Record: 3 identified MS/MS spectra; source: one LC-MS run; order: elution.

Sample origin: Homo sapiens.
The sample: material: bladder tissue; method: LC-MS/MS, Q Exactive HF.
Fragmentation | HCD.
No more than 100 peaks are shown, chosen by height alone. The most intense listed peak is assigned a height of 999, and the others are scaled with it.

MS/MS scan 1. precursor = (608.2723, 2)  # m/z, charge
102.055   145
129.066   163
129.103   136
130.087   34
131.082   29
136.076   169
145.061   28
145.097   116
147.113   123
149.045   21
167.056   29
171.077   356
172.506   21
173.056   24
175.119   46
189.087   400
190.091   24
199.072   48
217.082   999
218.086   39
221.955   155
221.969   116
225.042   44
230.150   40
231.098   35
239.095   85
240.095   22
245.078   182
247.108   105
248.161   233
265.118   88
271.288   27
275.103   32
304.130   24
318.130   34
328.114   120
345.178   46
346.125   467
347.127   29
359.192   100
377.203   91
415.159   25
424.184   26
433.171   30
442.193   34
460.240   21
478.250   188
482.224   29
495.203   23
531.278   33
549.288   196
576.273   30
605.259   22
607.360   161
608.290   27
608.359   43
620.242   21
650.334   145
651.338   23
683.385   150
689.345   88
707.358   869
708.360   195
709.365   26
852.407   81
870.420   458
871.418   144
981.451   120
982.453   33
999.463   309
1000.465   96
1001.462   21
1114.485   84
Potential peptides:
* TDEYGTATETK | 0.99
Annotation:
b2	217.082
y7	707.358
b3	346.125
y8	870.420
a2	189.087
y9	999.463
y2	248.161
y5	549.288
y7 isotope	708.360
y4	478.250
internal DE	245.078
immonium Y	136.076
immonium E	102.055
y6	650.334
y8 isotope	871.418
y1-H2O	129.103
y1	147.113
y9-H2O	981.451
b3-H2O	328.114
y3-H2O	359.192
y9 isotope	1000.465
y3	377.203
y7-H2O	689.345
y10	1114.485
y8-H2O	852.407
b2-H2O	199.072
y7-H2O 2+	345.178
y2-H2O	230.150
b2 isotope	218.086
internal TE	231.098
y1-NH3	130.087
a3	318.130
y5-H2O	531.278
y9-H2O isotope	982.453
b3 isotope	347.127
y7 2nd isotope	709.365
a2 isotope	190.091
y6 isotope	651.338
y9 2nd isotope	1001.462
y4-H2O	460.240

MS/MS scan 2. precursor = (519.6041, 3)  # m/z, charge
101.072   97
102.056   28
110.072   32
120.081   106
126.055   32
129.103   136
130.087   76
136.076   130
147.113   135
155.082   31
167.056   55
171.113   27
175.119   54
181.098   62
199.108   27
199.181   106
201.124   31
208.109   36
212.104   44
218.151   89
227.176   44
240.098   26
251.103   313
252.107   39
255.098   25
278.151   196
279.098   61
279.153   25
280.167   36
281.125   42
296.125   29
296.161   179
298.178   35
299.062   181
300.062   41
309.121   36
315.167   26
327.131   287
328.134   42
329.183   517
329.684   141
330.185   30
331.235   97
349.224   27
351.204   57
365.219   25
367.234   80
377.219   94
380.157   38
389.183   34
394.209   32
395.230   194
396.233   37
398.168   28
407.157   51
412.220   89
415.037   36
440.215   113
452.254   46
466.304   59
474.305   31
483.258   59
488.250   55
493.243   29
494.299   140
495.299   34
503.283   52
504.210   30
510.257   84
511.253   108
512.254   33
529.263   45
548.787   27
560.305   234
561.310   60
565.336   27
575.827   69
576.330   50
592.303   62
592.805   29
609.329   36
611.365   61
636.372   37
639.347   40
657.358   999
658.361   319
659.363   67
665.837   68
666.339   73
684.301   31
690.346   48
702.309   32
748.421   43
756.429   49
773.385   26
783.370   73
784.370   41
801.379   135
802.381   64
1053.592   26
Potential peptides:
* N[Deamidated]YQPPTVVPGGDLAK | 0.99
Annotation:
y7	657.358
y7 2+	329.183
y7 isotope	658.361
a2	251.103
internal PGGD	327.131
y6	560.305
internal PPT-H2O	278.151
internal PPTV	395.230
internal PPT	296.161
y7 2+ isotope	329.684
internal PPTVV	494.299
y1-H2O	129.103
b7	801.379
y1	147.113
immonium Y	136.076
internal PGGDL	440.215
internal PGGDLA	511.253
immonium Q	101.072
y3	331.235
y2	218.151
y1-NH3	130.087
b7-H2O	783.370
y12 2+	575.827
y7 2nd isotope	659.363
b7 isotope	802.381
internal PT-H2O	181.098
b2	279.098
y6 isotope	561.310
y5	503.283
b3	407.157
y12 2+ isotope	576.330
y8	756.429
internal PGG	212.104
internal PGGD isotope	328.134
b7-H2O isotope	784.370
y7-H2O	639.347
a2 isotope	252.107
internal PPTV isotope	396.233
internal PTV-H2O	280.167
internal PTV	298.178
internal YQP	389.183
internal PPTVV isotope	495.299
internal PGGDLA isotope	512.254
b6	702.309
y2-NH3	201.124
b6-H2O	684.301
internal PG	155.082
b4	504.210
y7 2+ 2nd isotope	330.185
internal PT-CO	171.113
internal PT	199.108
a7	773.385
y11	1053.592
internal PPT-H2O isotope	279.153

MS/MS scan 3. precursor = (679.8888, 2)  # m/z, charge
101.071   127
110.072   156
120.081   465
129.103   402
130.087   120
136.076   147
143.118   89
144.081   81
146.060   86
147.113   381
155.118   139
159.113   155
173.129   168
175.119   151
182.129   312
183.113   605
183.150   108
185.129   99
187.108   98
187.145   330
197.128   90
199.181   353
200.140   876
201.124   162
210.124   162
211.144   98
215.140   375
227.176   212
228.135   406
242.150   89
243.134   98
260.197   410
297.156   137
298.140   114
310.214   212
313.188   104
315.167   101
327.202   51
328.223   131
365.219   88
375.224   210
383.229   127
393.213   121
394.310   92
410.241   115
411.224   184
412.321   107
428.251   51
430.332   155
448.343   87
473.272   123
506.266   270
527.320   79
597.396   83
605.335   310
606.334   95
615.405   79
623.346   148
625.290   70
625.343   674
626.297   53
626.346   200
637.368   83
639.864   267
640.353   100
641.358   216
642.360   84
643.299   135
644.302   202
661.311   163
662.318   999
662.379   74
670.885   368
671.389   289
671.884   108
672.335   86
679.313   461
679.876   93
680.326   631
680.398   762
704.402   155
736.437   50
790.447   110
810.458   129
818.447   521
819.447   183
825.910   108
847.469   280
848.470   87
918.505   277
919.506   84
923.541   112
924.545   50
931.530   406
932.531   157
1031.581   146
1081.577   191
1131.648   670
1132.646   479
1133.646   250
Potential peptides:
* QVSLLNVVMDLK | 0.99
Annotation:
a2	200.140
y10	1131.648
y7	818.447
y10 isotope	1132.646
y2	260.197
y8	931.530
b2	228.135
y1-H2O	129.103
y1	147.113
parent-H2O 2+	670.885
y5	605.335
parent-H2O 2+ isotope	671.389
y4	506.266
y10 2nd isotope	1133.646
y3	375.224
b10-H2O	1081.577
b4-NH3	411.224
y7 isotope	819.447
b2-H2O	210.124
y8 isotope	932.531
y6	704.402
b3-H2O	297.156
a1	101.071
y1-NH3	130.087
b4-H2O	410.241
b3-NH3	298.140
parent-H2O 2+ 2nd isotope	671.884
internal NVV	313.188
b3	315.167
y5 isotope	606.334
b6-H2O	637.368
b4	428.251
internal LNV	327.202
b7-H2O	736.437